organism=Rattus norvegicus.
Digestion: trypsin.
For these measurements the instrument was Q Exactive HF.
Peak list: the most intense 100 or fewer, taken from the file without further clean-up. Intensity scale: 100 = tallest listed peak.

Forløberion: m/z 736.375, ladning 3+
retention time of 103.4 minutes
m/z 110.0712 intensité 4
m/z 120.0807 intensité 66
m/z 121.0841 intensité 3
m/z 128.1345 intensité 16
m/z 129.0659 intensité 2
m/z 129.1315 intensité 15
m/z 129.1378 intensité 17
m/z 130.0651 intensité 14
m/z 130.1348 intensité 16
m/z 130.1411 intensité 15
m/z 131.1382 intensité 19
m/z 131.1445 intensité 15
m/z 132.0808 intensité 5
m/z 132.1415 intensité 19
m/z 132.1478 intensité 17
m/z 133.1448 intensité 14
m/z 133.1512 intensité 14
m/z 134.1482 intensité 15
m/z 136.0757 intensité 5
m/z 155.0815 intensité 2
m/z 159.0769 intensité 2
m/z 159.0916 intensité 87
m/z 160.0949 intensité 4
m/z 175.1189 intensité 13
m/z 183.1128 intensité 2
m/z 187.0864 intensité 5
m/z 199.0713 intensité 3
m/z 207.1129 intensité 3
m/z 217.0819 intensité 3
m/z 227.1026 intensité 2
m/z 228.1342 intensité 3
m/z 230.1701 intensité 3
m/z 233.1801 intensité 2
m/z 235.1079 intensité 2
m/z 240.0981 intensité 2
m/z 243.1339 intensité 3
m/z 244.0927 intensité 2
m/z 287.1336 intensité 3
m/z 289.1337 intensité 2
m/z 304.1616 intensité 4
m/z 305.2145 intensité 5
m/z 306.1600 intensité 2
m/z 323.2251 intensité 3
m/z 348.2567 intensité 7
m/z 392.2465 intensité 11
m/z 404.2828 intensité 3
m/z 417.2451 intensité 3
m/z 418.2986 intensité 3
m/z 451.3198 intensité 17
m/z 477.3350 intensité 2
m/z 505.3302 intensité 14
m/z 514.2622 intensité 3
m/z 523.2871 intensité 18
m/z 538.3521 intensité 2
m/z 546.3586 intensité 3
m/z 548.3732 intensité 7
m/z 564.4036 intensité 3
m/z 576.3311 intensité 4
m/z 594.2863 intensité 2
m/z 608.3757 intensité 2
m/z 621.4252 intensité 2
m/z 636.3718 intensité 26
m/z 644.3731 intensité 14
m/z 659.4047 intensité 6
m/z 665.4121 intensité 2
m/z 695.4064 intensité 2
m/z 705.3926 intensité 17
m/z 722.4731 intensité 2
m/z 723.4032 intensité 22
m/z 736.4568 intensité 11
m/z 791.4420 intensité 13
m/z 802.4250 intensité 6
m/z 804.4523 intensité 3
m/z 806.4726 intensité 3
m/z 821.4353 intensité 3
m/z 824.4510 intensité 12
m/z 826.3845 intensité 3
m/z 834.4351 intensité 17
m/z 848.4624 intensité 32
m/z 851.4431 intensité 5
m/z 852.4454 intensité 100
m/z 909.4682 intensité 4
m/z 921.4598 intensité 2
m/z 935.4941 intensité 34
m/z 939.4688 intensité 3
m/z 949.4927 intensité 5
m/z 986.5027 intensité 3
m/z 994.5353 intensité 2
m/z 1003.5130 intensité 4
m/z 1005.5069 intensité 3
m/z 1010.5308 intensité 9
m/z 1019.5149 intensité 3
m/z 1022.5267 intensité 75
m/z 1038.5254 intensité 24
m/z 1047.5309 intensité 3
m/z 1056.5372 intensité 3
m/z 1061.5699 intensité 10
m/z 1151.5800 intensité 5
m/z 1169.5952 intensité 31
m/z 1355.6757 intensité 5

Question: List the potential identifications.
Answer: (+304.21)-SMLSEWFSSGFLNLER
Match confidence: 99%

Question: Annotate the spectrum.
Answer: 120.0807 (immonium F), 121.0841 (immonium F isotope), 128.1345 (reporter ion), 129.1315 (reporter ion), 129.1378 (reporter ion), 130.1348 (reporter ion), 130.1411 (reporter ion), 131.1382 (reporter ion), 131.1445 (reporter ion), 132.1415 (reporter ion), 132.1478 (reporter ion), 133.1448 (reporter ion), 133.1512 (reporter ion), 134.1482 (reporter ion), 159.0916 (immonium W), 160.0949 (immonium W isotope), 175.1189 (y1+), 199.0713 (int. SE-H2O), 207.1129 (int. FS-CO), 217.0819 (int. SE), 228.1342 (int. LN), 235.1079 (int. FS), 243.1339 (int. LE), 287.1336 (y2-NH3+), 304.1616 (y2+), 305.2145 (cleaved tag), 392.2465 (b1+), 417.2451 (y3+), 514.2622 (y4-NH3+), 523.2871 (b2+), 608.3757 (a3+), 636.3718 (b3+), 644.3731 (y5+), 695.4064 (a4+), 705.3926 (b4-H2O+), 723.4032 (b4+), 791.4420 (y6+), 824.4510 (a5+), 834.4351 (b5-H2O+), 848.4624 (y7+), 852.4454 (b5+), 935.4941 (y8+), 1005.5069 (y9-NH3+), 1010.5308 (a6+), 1022.5267 (y9+), 1038.5254 (b6+), 1151.5800 (y10-H2O+), 1169.5952 (y10+), 1355.6757 (y11+)

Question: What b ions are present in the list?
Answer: b1, b2, b3, b4, b5 and b6.

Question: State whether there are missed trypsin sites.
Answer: It has none.

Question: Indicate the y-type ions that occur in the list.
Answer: y1, y2, y3, y5, y6, y7, y8, y9, y10 and y11.